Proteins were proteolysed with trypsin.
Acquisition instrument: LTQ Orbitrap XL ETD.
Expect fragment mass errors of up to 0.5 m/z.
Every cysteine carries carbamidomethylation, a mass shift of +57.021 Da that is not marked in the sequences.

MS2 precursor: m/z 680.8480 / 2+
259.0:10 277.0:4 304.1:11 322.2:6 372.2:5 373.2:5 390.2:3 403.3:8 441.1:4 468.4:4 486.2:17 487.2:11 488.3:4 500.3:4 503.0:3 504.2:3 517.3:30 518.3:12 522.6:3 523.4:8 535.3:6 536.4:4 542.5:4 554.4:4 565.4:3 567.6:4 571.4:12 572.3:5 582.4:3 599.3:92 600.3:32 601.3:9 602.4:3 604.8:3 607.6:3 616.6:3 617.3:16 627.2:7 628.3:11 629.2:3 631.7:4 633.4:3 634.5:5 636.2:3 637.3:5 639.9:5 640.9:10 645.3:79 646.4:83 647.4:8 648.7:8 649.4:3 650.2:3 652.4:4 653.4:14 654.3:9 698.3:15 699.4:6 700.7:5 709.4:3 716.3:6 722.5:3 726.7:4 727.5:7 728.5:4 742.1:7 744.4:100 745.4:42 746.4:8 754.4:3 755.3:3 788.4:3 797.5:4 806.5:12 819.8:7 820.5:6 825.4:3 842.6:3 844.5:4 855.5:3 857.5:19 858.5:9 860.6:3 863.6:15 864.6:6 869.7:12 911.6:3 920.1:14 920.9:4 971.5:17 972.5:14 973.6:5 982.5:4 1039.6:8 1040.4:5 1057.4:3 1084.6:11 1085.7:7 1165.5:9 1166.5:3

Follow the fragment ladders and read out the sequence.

Precursor: m/z 680.8480; charge: 2+; neutral mass: 1359.681 Da.

y series, C-terminal residue first, counted from water plus a proton (19.018):
y2 304.1: +285.1 = possibly E + R, or V + W
y3 403.3: +99.2 = V
y4 517.3: +114.0 = N
y5 645.3: +128.0 = K/Q
y6 744.4: +99.1 = V
y7 857.5: +113.1 = L/I
y8 971.5: +114.0 = N
y9 1084.6: +113.1 = L/I
Last y ion to MH+: 276.1 = possibly E + F, or E + M(+15.99), or L/I + Y

Start at 1.007 (a proton) and follow the b series from the N-terminus:
b2 277.0: +276.0 = possibly E + F, or E + M(+15.99), or L/I + Y
b3 390.2: +113.2 = L/I
b4 504.2: +114.0 = N
b5 617.3: +113.1 = L/I
b6 716.3: +99.0 = V
b7 844.5: +128.2 = K/Q
b9 1057.4: +212.9 = possibly G + R, or N + V
Taking water and the last b ion from MH+ leaves 285.3 = possibly E + R, or V + W

Combined: [276.0 Da]LNLV(K/Q)NV[285.1 Da]. These steps give only the mass of each gap. Each L may be isoleucine.

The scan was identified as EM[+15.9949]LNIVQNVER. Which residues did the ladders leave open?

Gap 276.0 -> EM[+15.9949] (276.078)
Gap 285.1 -> ER (285.144)
Its calculated mass is 1359.682 Da, and the precursor gives 1359.681.

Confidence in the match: 0.99
Peak labels:
- b2-18, 259.0
- b2, 277.0
- y2, 304.1
- b3-18, 372.2
- b3, 390.2
- y3, 403.3
- b4-18, 486.2
- b4, 504.2
- y4, 517.3
- y4 13C, 518.3
- b5-18, 599.3
- b5-18 13C, 600.3
- b5, 617.3
- y5-17, 628.3
- y5-17 13C, 629.2
- y5, 645.3
- b6-18, 698.3
- b6, 716.3
- y6, 744.4
- y6 13C, 745.4
- b7, 844.5
- y7, 857.5
- y7 13C, 858.5
- y8, 971.5
- b9-18, 1039.6
- b9, 1057.4
- y9, 1084.6
- y9 13C, 1085.7